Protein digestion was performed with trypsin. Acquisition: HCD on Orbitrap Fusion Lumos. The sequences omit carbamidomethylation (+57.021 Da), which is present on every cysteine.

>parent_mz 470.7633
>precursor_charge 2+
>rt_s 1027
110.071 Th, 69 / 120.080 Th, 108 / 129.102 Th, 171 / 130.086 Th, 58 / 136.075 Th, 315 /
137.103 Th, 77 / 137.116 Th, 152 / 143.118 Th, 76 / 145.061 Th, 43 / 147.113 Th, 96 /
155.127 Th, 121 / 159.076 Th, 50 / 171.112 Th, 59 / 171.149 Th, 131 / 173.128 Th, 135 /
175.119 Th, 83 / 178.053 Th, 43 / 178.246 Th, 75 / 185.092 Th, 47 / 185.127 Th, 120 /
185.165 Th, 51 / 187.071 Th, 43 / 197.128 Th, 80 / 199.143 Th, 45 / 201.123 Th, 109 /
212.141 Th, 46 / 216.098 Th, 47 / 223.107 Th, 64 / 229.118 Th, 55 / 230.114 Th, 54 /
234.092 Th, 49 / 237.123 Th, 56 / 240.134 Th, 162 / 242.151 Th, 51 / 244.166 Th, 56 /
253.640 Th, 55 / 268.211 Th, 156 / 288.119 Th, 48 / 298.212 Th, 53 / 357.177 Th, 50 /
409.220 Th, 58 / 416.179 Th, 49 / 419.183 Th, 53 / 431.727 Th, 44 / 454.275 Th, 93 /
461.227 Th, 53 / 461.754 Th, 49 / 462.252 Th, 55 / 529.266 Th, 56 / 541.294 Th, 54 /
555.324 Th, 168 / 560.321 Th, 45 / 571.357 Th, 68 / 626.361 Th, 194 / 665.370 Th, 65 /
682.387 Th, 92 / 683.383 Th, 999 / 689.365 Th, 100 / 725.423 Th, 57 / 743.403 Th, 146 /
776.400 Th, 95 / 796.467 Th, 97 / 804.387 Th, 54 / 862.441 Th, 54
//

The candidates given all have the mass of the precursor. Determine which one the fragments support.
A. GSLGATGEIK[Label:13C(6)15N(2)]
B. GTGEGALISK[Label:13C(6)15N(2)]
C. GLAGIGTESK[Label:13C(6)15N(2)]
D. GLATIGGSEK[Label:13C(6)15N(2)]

A.

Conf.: confident, 99%
Annotation:
155.127 → y1
268.211 → y2
454.275 → y4
555.324 → y5
626.361 → y6
683.383 → y7
796.467 → y8
145.061 → b2
137.116 → y1-H2O
665.370 → y7-H2O
240.134 → b3-H2O
461.754 → parent-H2O++
462.252 → parent-NH3++
230.114 → int. GAT
242.151 → int. LGA
288.119 → int. TGE